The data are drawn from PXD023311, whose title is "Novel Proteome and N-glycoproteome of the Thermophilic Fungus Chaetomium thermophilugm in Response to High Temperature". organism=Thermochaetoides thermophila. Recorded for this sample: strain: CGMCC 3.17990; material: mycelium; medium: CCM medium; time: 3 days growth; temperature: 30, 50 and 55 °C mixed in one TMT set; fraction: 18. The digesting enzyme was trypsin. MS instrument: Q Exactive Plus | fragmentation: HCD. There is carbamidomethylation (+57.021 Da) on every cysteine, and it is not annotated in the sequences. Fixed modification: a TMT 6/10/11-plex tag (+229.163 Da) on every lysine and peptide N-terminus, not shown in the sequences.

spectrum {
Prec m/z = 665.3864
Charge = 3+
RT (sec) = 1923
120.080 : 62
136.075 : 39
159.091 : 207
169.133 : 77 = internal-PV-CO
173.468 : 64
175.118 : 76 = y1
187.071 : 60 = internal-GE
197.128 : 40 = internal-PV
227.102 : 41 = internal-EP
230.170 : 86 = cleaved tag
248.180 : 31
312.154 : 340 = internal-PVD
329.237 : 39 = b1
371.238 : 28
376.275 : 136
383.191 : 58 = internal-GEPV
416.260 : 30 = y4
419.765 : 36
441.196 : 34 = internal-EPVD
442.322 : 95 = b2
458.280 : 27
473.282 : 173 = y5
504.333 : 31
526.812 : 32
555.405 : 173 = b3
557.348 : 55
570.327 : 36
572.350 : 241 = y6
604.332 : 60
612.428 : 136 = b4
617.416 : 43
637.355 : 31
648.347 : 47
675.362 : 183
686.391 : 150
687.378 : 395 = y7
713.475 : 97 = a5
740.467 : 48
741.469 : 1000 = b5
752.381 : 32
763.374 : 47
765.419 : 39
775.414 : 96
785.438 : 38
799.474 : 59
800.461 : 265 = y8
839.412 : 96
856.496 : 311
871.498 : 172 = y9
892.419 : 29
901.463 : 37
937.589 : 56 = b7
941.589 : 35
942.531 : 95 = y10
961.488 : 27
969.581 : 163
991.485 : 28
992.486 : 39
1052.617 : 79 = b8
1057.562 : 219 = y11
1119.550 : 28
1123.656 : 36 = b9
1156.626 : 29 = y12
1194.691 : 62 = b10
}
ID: VLIGEPVDAAIDVGAAVR, probability 0.99
Molecular formula: C86[13C]4H153N22[15N]O27
Calculated monoisotopic mass: 1993.1411 Da
Precursor mass error: -1.9 ppm
Explained intensity: 63%
Backbone bonds with an ion: 15 of 17
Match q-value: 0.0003
Protein: Fumarylacetoacetase-like C-terminal domain-containing protein (CTHT_0034080, G0S640)
Protein's organism: Chaetomium thermophilum
Observed mass: 1993.137 Da
Residues the ladder does not order: A15-V17